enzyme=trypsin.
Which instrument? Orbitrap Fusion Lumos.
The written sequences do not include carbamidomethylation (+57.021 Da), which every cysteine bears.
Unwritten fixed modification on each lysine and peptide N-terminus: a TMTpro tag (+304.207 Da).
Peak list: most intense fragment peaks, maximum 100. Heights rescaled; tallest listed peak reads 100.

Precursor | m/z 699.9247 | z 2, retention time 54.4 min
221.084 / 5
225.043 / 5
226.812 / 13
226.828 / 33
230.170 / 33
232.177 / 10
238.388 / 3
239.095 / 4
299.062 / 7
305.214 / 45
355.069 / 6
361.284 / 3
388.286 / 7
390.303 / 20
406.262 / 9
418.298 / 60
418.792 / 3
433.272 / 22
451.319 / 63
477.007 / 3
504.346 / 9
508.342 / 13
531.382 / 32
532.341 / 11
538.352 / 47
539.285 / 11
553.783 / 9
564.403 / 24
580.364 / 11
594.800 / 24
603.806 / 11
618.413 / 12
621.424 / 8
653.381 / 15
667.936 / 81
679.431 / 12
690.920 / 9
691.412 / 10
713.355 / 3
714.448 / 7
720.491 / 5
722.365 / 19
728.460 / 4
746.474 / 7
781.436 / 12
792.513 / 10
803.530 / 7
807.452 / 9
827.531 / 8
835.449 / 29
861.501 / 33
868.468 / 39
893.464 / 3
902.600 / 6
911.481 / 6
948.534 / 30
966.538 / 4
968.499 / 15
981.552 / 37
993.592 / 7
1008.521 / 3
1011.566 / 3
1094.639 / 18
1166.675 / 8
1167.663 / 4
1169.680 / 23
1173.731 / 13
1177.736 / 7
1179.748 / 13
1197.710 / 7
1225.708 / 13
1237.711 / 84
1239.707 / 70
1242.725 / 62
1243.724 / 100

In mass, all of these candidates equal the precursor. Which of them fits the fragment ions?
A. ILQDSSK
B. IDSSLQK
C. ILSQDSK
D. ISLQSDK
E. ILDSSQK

C

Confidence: very high, 99%
Peak labels:
whole tag	305.214
a1	390.303
b1	418.298
y1	451.319
b2	531.382
y2	538.352
b3	618.413
y3	653.381
precursor-18^2	690.920
precursor-17^2	691.412
b4-18	728.460
b4	746.474
y4	781.436
b5	861.501
y5	868.468
b6	948.534
y6	981.552